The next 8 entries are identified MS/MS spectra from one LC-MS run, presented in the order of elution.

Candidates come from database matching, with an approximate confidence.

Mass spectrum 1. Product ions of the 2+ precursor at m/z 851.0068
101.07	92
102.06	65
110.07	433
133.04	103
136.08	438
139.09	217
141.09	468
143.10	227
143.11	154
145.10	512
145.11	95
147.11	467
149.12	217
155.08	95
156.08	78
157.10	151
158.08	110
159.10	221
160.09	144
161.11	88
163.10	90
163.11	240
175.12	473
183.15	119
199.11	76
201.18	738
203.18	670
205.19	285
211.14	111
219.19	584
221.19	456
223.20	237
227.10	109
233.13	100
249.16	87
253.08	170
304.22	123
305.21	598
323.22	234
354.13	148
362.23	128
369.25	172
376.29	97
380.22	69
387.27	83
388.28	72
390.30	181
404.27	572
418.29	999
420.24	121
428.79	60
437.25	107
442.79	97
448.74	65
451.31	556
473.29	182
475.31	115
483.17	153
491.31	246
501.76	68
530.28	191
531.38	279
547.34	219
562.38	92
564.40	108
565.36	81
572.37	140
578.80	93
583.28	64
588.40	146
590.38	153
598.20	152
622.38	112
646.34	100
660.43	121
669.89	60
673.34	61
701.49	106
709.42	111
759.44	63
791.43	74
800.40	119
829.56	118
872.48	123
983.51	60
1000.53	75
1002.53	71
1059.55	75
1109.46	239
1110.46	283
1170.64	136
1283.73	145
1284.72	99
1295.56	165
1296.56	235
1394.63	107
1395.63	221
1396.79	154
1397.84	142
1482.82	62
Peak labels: Imm-Q at 101.07, Imm-Y at 136.08, a1 at 390.30, b1 at 418.29, y1 at 451.31, b2 at 531.38, y2 at 565.36, b3 at 588.40, b4 at 701.49, y4 at 709.42, b5 at 829.56, y5 at 872.48, y6-17 at 983.51, y6 at 1000.53, y8 at 1170.64, y9 at 1283.73
Candidate sequences:
1. [iTRAQ8plex]-IIGLQYGSNK[iTRAQ8plex] (0.99)
Theoretical neutral mass: 1700.0082 Da
Stretches of unproven order: G7-S8

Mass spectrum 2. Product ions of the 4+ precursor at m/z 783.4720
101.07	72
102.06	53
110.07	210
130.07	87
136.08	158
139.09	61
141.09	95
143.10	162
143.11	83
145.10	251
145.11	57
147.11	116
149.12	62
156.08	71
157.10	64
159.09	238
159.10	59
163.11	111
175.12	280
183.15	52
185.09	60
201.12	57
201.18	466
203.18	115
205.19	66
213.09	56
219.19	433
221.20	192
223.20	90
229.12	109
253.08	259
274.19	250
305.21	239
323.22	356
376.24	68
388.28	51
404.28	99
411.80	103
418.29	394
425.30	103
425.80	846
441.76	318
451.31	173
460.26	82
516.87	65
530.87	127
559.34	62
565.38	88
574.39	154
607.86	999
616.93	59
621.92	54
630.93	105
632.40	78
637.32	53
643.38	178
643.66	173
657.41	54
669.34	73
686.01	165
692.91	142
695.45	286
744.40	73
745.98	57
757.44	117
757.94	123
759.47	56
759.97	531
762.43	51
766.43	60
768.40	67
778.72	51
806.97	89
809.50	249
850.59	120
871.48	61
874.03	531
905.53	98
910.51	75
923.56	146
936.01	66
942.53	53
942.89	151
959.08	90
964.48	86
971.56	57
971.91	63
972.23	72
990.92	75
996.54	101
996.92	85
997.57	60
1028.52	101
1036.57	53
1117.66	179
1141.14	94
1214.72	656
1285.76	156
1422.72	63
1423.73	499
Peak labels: Imm-Q at 101.07, Imm-E at 102.06, y1 at 175.12, int(LS) at 201.12, int(EV) at 229.12, y2 at 274.19, whole tag at 305.21, b1 at 418.29, b2^2+ at 425.80, y4 at 460.26, b4^2+ at 530.87, y7^2+ at 559.34, b5-18^2+ at 565.38, b5^2+ at 574.39, y8^2+ at 607.86, b6-18^2+ at 621.92, b6^2+ at 630.93, y9^2+ at 643.38, y10^2+ at 692.91, b7^2+ at 695.45, y11^2+ at 757.44, y11^2+ 13C at 757.94, b8^2+ at 759.97, y12^2+ at 806.97, b9^2+ at 809.50, b2 at 850.59, y13^2+ at 871.48, b10^2+ at 874.03, b11^2+ at 923.56, y14^2+ at 936.01, b12^2+ at 959.08, y7 at 1117.66, y18^2+ at 1141.14, y8 at 1214.72, y9 at 1285.76
Candidate sequences:
1. [iTRAQ8plex]-LK[iTRAQ8plex]PLSIEEVEVAPPQK[iTRAQ8plex]GEVR (0.99)
Theoretical neutral mass: 3129.8530 Da
Stretches of unproven order: P3-L4, P14-K16, G17-E18

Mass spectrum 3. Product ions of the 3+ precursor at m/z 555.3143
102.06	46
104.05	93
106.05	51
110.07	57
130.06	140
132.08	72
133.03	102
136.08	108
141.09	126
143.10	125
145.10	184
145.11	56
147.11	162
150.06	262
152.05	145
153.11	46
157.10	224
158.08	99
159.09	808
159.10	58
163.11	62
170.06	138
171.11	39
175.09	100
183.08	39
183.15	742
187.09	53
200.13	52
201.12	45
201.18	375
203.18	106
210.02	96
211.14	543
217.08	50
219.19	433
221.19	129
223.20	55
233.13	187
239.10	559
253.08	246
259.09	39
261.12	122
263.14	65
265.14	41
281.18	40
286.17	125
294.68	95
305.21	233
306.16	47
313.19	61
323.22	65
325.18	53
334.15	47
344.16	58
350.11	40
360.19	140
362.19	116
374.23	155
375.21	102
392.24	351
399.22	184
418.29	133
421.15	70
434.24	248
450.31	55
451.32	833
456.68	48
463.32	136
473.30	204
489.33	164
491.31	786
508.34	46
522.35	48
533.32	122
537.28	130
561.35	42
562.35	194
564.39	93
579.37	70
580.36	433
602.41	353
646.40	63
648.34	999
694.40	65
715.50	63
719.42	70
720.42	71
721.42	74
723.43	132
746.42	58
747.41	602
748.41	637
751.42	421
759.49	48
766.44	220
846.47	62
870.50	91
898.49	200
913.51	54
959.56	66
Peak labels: Imm-E at 102.06, Imm-Y at 136.08, Imm-W at 159.09, whole tag at 305.21, int(VPY) at 360.19, y3-17^2+ at 375.21, b1 at 392.24, y1 at 451.32, a2 at 463.32, b2-18 at 473.30, b2 at 491.31, y2-18 at 562.35, y2 at 580.36, a4 at 723.43, b4 at 751.42, y3 at 766.44, a5 at 870.50, b5 at 898.49, y4 at 913.51
Candidate sequences:
1. [iTRAQ8plex]-SVPYFWEK[iTRAQ8plex] (0.99)
Theoretical neutral mass: 1662.9231 Da
Stretches of unproven order: P3-Y4

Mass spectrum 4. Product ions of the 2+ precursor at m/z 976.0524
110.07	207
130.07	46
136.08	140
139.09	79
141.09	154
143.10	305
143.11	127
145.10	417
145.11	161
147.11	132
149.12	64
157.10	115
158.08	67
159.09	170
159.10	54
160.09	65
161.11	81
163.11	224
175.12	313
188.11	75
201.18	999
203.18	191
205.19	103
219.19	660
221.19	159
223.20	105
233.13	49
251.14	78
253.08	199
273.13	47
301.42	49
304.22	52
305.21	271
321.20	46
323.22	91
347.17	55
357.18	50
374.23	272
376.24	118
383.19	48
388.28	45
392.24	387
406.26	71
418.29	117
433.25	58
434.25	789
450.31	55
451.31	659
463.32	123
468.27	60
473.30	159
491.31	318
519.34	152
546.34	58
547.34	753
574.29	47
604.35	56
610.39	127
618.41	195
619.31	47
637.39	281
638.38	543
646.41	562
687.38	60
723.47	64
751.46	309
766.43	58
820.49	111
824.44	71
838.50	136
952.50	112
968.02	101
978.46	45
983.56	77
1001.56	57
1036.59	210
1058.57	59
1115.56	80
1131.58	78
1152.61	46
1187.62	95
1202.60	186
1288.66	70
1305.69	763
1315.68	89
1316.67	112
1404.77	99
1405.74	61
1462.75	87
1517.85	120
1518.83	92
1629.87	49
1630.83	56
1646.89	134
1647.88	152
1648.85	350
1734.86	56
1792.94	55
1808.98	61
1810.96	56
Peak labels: Imm-H at 110.07, y1 at 175.12, y3 at 347.17, int(PGDL) at 383.19, a1 at 406.26, b1 at 434.25, a2 at 519.34, b2 at 547.34, y5 at 574.29, a3 at 618.41, int(PGDLVH) at 619.31, b3 at 646.41, y6 at 687.38, y7 at 824.44, y9 at 1036.59, y12-17 at 1288.66, y12 at 1305.69, y13 at 1404.77, y14 at 1517.85
Candidate sequences:
1. [iTRAQ8plex]-ELVPGDLVHLNIGDR (0.99)
Theoretical neutral mass: 1950.0841 Da
Stretches of unproven order: P4-D6, L7-V8, N11-I12, G13-D14

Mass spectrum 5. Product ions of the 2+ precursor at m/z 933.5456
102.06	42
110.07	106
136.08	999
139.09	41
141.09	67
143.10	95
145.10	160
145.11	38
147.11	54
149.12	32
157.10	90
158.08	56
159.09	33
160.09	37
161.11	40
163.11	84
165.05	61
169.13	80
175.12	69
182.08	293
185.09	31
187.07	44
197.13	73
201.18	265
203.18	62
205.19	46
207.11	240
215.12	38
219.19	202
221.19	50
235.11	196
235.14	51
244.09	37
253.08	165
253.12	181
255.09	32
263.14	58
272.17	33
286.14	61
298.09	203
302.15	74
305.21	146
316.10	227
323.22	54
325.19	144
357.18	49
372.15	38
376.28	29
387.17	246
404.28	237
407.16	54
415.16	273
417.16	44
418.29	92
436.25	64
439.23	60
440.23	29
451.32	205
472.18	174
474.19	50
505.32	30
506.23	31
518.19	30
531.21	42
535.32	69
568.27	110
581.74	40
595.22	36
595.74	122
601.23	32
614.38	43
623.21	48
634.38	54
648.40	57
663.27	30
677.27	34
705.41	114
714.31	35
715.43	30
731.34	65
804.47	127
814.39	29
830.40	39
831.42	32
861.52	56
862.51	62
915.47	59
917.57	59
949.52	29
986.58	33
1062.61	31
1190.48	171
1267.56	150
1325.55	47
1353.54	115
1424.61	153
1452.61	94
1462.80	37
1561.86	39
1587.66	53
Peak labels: Imm-E at 102.06, Imm-Y at 136.08, whole tag at 305.21, a1 at 376.28, b1 at 404.28, y1 at 451.32, b2 at 505.32, y2 at 614.38, b3 at 634.38, b4 at 705.41, y3 at 715.43, b5 at 804.47, y4 at 862.51, b6 at 917.57, y5 at 949.52, b7-18 at 986.58, y6 at 1062.61, y10 at 1462.80
Candidate sequences:
1. [iTRAQ8plex]-VTEAVLSFTYK[iTRAQ8plex] (0.99)
Theoretical neutral mass: 1865.0760 Da
Stretches of unproven order: none

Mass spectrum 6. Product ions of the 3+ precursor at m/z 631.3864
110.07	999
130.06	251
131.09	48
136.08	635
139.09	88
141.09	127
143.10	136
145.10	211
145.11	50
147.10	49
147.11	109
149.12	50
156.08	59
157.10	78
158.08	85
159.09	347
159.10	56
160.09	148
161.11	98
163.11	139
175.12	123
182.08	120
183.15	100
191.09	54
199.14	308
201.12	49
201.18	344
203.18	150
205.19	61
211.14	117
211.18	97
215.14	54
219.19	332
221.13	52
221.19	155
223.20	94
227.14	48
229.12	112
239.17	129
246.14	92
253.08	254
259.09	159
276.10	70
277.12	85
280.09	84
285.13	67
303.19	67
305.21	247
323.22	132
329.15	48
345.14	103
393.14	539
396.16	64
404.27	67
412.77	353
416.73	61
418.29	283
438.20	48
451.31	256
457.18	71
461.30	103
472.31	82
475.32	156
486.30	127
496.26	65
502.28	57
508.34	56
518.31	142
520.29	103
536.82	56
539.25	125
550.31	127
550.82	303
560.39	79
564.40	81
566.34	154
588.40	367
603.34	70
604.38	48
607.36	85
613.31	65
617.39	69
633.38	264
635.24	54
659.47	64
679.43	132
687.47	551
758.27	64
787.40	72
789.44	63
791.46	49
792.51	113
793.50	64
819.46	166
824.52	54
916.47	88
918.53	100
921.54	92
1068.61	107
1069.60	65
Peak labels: Imm-H at 110.07, whole tag at 305.21, b5^2+ at 412.77, b1 at 418.29, b2 at 475.32, b6^2+ at 486.30, b7^2+ at 550.82, a3 at 560.39, y2 at 566.34, b3 at 588.40, y7^2+ at 603.34, b8^2+ at 607.36, a4 at 659.47, y3 at 679.43, b4 at 687.47, y4 at 792.51, b5 at 824.52, y5 at 921.54, y6 at 1068.61
Candidate sequences:
1. [iTRAQ8plex]-LGLVHFELLK[iTRAQ8plex]D (0.99)
Theoretical neutral mass: 1891.1392 Da
Stretches of unproven order: K10-D11

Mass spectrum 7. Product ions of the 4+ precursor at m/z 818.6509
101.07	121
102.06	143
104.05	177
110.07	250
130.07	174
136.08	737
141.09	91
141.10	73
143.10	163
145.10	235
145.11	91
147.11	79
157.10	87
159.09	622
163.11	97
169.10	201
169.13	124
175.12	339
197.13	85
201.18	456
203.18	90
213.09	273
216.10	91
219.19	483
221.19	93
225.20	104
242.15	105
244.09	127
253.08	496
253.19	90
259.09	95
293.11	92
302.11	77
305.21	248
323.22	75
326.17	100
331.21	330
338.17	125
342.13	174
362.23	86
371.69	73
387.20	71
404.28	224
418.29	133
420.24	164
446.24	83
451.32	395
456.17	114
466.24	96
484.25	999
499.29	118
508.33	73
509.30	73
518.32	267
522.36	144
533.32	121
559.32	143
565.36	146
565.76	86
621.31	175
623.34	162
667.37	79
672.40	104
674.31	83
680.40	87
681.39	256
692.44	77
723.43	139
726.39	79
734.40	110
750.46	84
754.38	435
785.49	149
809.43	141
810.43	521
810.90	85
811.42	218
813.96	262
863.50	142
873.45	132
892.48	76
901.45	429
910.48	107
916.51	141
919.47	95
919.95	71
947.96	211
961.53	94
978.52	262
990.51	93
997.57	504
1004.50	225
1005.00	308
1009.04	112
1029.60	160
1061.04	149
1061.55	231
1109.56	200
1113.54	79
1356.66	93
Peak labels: Imm-Q at 101.07, Imm-E at 102.06, Imm-M at 104.05, Imm-H at 110.07, Imm-Y at 136.08, Imm-W at 159.09, y1 at 175.12, y3 at 387.20, b1 at 404.28, y4-18 at 466.24, y4 at 484.25, b2 at 518.32, y5 at 621.31, b3 at 681.39, y6 at 734.40, b4 at 810.43, y14^2+ at 810.90, y8 at 961.53, b6 at 978.52, b7 at 1109.56
Candidate sequences:
1. [iTRAQ8plex]-VNYEPAMWDQLADLC[Carbamidomethyl]AEQVLHPPDR (0.99)
Theoretical neutral mass: 3270.5745 Da
Stretches of unproven order: P5-A6, W8-L11, A12-E17, Q18-V19, P23-D24

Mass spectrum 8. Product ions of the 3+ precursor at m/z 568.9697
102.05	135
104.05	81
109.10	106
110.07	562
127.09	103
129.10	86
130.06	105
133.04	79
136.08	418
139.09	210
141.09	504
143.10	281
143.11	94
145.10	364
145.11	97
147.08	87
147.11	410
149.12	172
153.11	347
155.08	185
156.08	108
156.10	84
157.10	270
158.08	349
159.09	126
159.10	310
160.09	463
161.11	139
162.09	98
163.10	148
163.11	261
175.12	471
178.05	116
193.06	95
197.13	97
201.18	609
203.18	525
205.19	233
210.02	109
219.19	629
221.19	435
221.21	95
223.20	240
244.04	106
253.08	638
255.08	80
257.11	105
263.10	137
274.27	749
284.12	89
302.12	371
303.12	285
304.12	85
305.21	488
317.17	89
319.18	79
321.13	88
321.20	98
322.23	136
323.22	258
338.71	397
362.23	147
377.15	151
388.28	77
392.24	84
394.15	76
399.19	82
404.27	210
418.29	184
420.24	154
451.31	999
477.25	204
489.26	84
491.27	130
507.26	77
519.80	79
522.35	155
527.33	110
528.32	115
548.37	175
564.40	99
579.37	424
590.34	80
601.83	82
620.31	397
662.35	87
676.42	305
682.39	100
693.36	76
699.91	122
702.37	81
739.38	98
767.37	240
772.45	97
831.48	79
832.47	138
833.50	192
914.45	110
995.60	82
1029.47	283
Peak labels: Imm-E at 102.05, y4^2+ at 338.71, b1 at 362.23, y1 at 451.31, b2 at 491.27, y2 at 522.35, y3 at 579.37, b3 at 620.31, y4 at 676.42, a4 at 739.38, b4 at 767.37, b5 at 914.45, b6 at 1029.47
Candidate sequences:
1. [iTRAQ8plex]-GEEFFDPGAK[iTRAQ8plex] (0.99)
Theoretical neutral mass: 1703.8980 Da
Stretches of unproven order: none

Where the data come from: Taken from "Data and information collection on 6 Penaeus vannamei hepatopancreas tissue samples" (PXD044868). The biological material was derived from Penaeus vannamei. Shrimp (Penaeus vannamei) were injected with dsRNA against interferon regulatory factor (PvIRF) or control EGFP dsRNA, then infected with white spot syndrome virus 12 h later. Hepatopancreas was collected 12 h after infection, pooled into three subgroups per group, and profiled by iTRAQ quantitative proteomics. Digestion protease: trypsin. Analysis was carried out on Q Exactive HF.